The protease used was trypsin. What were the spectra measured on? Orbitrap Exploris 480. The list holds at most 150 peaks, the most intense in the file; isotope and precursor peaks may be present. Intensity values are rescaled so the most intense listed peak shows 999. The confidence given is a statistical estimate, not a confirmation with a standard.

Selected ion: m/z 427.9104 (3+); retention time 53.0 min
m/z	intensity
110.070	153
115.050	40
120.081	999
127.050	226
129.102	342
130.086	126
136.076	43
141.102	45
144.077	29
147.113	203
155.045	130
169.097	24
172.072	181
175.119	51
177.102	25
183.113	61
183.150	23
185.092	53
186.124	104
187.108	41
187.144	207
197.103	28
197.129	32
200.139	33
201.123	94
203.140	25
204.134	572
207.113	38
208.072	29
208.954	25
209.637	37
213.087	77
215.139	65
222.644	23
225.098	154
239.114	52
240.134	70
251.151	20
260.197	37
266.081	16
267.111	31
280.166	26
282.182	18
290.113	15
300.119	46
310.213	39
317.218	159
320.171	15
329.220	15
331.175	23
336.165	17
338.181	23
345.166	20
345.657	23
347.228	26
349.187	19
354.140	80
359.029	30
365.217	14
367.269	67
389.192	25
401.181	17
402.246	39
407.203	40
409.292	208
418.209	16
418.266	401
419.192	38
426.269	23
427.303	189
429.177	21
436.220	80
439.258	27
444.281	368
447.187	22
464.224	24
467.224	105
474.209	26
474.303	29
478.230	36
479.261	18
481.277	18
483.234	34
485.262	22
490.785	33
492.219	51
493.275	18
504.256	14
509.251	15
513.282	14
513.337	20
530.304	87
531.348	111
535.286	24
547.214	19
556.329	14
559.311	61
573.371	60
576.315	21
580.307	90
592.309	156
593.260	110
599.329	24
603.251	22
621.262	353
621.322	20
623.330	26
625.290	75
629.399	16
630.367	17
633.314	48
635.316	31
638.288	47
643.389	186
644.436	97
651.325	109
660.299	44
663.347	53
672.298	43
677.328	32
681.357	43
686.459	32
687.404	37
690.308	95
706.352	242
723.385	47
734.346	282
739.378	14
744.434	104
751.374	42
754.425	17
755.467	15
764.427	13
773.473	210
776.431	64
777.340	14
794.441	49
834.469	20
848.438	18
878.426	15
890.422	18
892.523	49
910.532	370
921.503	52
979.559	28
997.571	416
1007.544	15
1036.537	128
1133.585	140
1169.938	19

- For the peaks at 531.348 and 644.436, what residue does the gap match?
  Observed difference: 113.088. Matching residue: leucine or isoleucine (L/I). Residue mass: 113.084.

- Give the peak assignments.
  147.113: y(1) +K
204.134: y(2) +G
317.218: y(3) +I
418.266: y(4) +T
209.637: y(4)++
531.348: y(5) +I
644.436: y(6) +L
773.473: y(7) +E
910.532: y(8) +H
997.571: y(9) +S
172.072: b(2) +GN
509.251: b(5) +ISH
638.288: b(6) +E
751.374: b(7) +L
129.102: y(1)-H2O
130.086: y(1)-NH3
186.124: y(2)-H2O
187.108: y(2)-NH3
201.123: y(4)-NH3++
513.337: y(5)-H2O
755.467: y(7)-H2O
892.523: y(8)-H2O
979.559: y(9)-H2O
155.045: b(2)-NH3
492.219: b(5)-NH3
621.262: b(6)-NH3
734.346: b(7)-NH3
144.077: a(2)
320.171: internal ISH-H2O
338.181: internal ISH
354.140: internal SHE
467.224: internal ISHE
493.275: internal HELI
110.070: H immonium

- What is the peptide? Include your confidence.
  {"GNISHELITIGK": "99%"}

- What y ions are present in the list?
  y1, y2, y3, y4, y5, y6, y7, y8 and y9.

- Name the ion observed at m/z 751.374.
  Assignment for m/z 751.374: b(7), i.e. the first 7 residues (GNISHEL), charge 1+.

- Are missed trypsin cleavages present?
  None.